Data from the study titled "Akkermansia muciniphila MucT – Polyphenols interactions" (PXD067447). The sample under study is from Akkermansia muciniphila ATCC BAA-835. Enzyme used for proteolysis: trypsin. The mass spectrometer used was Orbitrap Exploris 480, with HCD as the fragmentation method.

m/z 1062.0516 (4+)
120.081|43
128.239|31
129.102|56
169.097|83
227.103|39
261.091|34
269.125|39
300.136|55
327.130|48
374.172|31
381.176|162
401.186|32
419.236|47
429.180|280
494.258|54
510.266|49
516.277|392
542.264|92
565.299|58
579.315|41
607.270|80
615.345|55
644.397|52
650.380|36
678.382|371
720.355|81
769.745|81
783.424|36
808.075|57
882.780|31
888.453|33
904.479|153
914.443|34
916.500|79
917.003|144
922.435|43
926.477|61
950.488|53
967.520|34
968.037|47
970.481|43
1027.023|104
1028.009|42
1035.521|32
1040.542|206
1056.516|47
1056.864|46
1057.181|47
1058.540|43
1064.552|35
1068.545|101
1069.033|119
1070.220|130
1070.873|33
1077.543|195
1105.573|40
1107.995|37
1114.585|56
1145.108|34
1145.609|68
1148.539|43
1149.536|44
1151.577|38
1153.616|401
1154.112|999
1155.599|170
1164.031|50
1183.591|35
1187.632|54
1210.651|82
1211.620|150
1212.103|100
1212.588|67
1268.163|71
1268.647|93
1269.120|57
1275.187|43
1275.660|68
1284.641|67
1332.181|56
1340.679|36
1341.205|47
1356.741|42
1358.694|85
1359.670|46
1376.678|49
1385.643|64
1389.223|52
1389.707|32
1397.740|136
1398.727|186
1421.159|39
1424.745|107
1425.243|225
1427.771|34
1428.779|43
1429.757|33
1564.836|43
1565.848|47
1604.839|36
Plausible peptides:
* LPPEAAVPEPPADIPAMEIPEFTPAVHAGLWEN(+0.98)LPKPFR 85%
Chemical formula: C199H298N46O55S
Calculated mass: 4244.1656 Da
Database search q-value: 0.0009
From protein: Beta-galactosidase (Amuc_0771, B2UQ71)
Position in protein: 372-410
Neutral mass: 4244.177 Da
Interpreted peaks: 120.081 [imm(F)], 374.172 [internal PEF], 419.236 [y(3)], 565.299 [internal PPEAAV], 579.315 [b(6)], 644.397 [y(5)], 678.382 [b(7)], 769.745 [y(20)³⁺], 783.424 [y(13)²⁺], 904.479 [b(9)], 917.003 [y(16)²⁺], 967.520 [y(17)²⁺], 1105.573 [y(19)²⁺], 1114.585 [y(30)³⁺], 1145.108 [y(20)-H2O²⁺], 1145.609 [y(20)-NH3²⁺], 1154.112 [y(20)²⁺], 1187.632 [y(9)], 1210.651 [y(21)²⁺], 1275.187 [y(22)²⁺], 1284.641 [b(13)], 1332.181 [y(23)-NH3²⁺], 1340.679 [y(23)²⁺], 1397.740 [b(14)], 1424.745 [y(25)²⁺], 1425.243 [y(25)²⁺+i], 1428.779 [y(12)], 1565.848 [b(16)]